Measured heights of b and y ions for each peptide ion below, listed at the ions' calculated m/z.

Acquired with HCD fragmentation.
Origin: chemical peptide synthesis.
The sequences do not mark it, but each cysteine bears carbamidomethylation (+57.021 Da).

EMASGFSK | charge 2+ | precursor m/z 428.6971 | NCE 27
147.1128 / 8 (y_1),
234.1448 / 30 (y_2),
261.0904 / 6 (b_2),
263.1370 / 2 (y_5(2+)),
298.6556 / 8 (y_6(2+)),
364.1758 / 2 (y_7(2+)),
381.2133 / 9 (y_3),
438.2347 / 46 (y_4),
525.2667 / 75 (y_5),
596.3038 / 100 (y_6),
727.3444 / 5 (y_7)

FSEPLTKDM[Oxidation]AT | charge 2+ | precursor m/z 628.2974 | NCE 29
120.0655 / 7 (y_1),
235.1077 / 24 (b_2),
364.1503 / 8 (b_3),
446.7259 / 52 (y_8(2+)),
581.2599 / 12 (y_5),
682.3076 / 16 (y_6),
795.3917 / 9 (y_7),
892.4445 / 100 (y_8),
1108.5190 / 10 (y_10)

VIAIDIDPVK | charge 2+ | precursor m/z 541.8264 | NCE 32
147.1128 / 7 (y_1),
213.1598 / 53 (b_2),
246.1812 / 2 (y_2),
284.1969 / 24 (b_3),
343.2340 / 65 (y_3),
400.2316 / 2 (y_7(2+)),
458.2609 / 12 (y_4),
571.3450 / 15 (y_5),
686.3719 / 33 (y_6),
799.4560 / 25 (y_7),
870.4931 / 100 (y_8),
983.5771 / 6 (y_9)

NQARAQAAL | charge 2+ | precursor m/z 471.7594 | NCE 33
132.1019 / 74 (y_1),
203.1390 / 47 (y_2),
243.1088 / 32 (b_2),
271.1457 / 9 (b_5(2+)),
274.1761 / 3 (y_3),
314.1459 / 6 (b_3),
335.1750 / 39 (b_6(2+)),
370.6935 / 22 (b_7(2+)),
406.2121 / 4 (b_8(2+)),
470.2470 / 9 (b_4),
541.2841 / 17 (b_5),
629.3729 / 20 (y_6),
669.3427 / 59 (b_6),
700.4100 / 100 (y_7),
740.3798 / 96 (b_7),
811.4169 / 66 (b_8),
828.4686 / 6 (y_8)

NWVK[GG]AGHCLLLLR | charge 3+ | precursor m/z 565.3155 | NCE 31
175.1190 / 8 (y_1),
288.2030 / 4 (y_2),
301.1295 / 19 (b_2),
394.2466 / 2 (y_6(2+)),
400.1979 / 9 (b_3),
401.2871 / 7 (y_3),
454.2303 / 1 (b_7(2+)),
462.7760 / 5 (y_7(2+)),
491.2867 / 6 (y_8(2+)),
514.3712 / 11 (y_4),
526.8053 / 16 (y_9(2+)),
627.4552 / 9 (y_5),
647.8743 / 70 (y_10(2+)),
697.4084 / 100 (y_11(2+)),
770.3944 / 2 (b_6),
787.4858 / 17 (y_6),
790.4481 / 11 (y_12(2+)),
924.5447 / 4 (y_7),
981.5662 / 10 (y_8),
1052.6034 / 16 (y_9)

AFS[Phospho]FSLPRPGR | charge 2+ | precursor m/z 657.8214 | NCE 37
175.1190 / 90 (y_1),
219.1128 / 21 (b_2),
291.6772 / 62 (y_5(2+)),
329.1932 / 100 (y_3),
348.2192 / 37 (y_6(2+)),
391.7352 / 28 (y_7(2+)),
465.2694 / 86 (y_8(2+)),
582.3470 / 77 (y_5),
695.4311 / 16 (y_6),
782.4631 / 37 (y_7),
929.5316 / 30 (y_8)

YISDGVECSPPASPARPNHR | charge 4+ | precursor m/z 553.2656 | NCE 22
277.1547 / 10 (b_2),
364.1867 / 1 (b_3),
368.2003 / 2 (y_10(3+)),
400.5513 / 63 (y_11(3+)),
424.2359 / 2 (y_7(2+)),
429.5619 / 5 (y_12(3+)),
467.7519 / 2 (y_8(2+)),
482.9055 / 5 (y_13(3+)),
503.2705 / 2 (y_9(2+)),
525.9197 / 3 (y_14(3+)),
536.2351 / 4 (b_5),
551.7969 / 58 (y_10(2+)),
600.3232 / 100 (y_11(2+)),
635.3035 / 9 (b_6),
643.8392 / 30 (y_12(2+)),
645.3026 / 12 (y_18(3+)),
723.8546 / 17 (y_13(2+)),
764.3461 / 7 (b_7),
788.3759 / 9 (y_14(2+)),
924.3768 / 4 (b_8),
1011.4088 / 6 (b_9)

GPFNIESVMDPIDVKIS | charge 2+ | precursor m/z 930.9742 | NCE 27
155.0815 / 19 (b_2),
219.1339 / 7 (y_2),
302.1499 / 19 (b_3),
347.2289 / 90 (y_3),
416.1928 / 38 (b_4),
446.2973 / 39 (y_4),
529.2769 / 58 (b_5),
561.3243 / 32 (y_5),
658.3195 / 33 (b_6),
745.3515 / 12 (b_7),
771.4611 / 100 (y_7),
821.9109 / 4 (b_15(2+)),
844.4199 / 28 (b_8),
878.4529 / 55 (b_16(2+)),
886.4880 / 35 (y_8),
902.4635 / 13 (y_16(2+)),
975.4604 / 17 (b_9),
1017.5285 / 51 (y_9),
1090.4874 / 58 (b_10),
1116.5969 / 19 (y_10),
1203.6289 / 52 (y_11),
1300.6241 / 16 (b_12),
1332.6715 / 80 (y_12),
1415.6511 / 17 (b_13),
1445.7556 / 16 (y_13),
1514.7196 / 28 (b_14),
1559.7986 / 13 (y_14),
1642.8146 / 3 (b_15),
1706.8669 / 4 (y_15)